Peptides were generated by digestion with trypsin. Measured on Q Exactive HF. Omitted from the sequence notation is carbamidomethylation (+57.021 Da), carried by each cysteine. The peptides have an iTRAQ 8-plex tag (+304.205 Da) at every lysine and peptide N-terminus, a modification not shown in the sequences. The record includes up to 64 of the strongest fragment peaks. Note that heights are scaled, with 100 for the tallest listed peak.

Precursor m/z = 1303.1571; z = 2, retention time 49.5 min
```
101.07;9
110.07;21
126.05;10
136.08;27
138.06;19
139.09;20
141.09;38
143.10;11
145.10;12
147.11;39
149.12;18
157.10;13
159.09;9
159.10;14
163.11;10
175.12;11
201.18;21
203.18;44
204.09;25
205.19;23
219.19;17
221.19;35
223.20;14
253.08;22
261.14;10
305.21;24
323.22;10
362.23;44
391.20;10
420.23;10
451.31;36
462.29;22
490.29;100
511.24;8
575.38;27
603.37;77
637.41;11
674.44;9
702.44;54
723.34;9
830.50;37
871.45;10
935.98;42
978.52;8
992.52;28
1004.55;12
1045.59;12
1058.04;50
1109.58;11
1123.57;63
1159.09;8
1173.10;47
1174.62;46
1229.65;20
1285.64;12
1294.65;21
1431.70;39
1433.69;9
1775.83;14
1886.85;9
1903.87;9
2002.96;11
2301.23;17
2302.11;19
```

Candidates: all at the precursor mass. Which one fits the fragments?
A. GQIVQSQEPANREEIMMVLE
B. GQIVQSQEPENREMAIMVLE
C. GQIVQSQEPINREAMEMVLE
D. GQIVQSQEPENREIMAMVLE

GQIVQSQEPANREEIMMVLE, listed as A. Matching b and y ions: 19 for A, 16 for B, 16 for C and 16 for D.

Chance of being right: 99%
Assigned peaks:
b2+	490.29
b3+	603.37
b17++	1123.57
b4+	702.44
b16++	1058.04
b18++	1173.10
b8+	1174.62
b1+	362.23
b14++	935.98
y12+	1431.70
b5+	830.50
b15++	992.52
a3+	575.38
a2+	462.29
p-NH3++	1294.65
b19++	1229.65
y15+	1775.83
b7+	1045.59
y17+	2002.96
y2+	261.14
b13++	871.45
y16-NH3+	1886.85
immonium Q	101.07
y16+	1903.87